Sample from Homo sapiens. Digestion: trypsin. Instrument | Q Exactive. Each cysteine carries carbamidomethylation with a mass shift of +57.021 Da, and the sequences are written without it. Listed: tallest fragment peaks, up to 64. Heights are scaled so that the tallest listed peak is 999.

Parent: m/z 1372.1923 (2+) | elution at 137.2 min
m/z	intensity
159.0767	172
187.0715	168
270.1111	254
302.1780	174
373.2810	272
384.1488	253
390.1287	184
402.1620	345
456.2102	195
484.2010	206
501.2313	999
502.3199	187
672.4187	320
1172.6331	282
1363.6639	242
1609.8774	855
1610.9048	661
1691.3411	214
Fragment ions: y_3 at 373.2810; y_4 at 502.3199; b_2 at 187.0715; b_4 at 402.1620; b_5 at 501.2313; b_3-H2O at 270.1111; b_4-H2O at 384.1488; b_5-NH3 at 484.2010; a_2 at 159.0767
Ranking:
#1 DATNVGDEGGFAPNILENKEGLELLK (0.90)
Elemental formula: C119H191N31O43
Share of listed intensity explained: 48%
Bond coverage: 5 of 25
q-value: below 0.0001
Source protein: Alpha-enolase (ENO1, P06733)
Location: 203-228
Measured neutral mass: 2742.370 Da
Residues whose order the peaks leave open: D1-A2, T3-N4, G6-L22, L24-K26